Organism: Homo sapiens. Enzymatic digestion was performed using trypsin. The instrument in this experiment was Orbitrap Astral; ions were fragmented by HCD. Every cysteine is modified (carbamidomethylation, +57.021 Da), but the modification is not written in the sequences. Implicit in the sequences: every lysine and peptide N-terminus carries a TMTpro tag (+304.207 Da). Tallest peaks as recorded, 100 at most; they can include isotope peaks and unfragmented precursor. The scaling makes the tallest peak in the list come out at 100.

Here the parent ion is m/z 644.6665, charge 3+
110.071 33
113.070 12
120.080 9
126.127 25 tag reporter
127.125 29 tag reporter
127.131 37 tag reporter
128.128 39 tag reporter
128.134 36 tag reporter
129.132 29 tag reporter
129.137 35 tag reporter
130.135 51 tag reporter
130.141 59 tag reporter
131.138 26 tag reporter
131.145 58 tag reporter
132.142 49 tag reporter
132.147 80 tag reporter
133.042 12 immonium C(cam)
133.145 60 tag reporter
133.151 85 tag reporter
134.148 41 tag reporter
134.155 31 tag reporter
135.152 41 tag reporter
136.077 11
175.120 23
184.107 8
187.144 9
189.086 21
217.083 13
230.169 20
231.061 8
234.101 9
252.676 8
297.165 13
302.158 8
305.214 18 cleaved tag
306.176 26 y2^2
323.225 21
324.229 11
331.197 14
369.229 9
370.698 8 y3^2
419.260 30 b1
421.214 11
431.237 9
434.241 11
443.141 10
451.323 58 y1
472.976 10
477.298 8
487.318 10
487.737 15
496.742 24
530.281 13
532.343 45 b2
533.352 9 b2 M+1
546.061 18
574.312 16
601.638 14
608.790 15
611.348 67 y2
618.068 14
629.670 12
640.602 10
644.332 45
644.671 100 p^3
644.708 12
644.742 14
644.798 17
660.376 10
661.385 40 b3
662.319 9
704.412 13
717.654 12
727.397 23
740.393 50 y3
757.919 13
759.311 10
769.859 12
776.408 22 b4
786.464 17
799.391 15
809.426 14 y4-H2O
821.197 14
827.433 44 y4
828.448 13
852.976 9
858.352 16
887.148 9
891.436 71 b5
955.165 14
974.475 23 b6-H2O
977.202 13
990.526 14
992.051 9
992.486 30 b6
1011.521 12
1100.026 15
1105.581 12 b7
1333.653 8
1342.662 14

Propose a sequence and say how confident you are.
NLEDDTLSECK (confident)

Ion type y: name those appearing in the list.
y1, y2, y3 and y4.

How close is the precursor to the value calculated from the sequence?
Calculated m/z: 644.6674; error: -1.4 ppm.

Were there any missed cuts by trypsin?
Zero.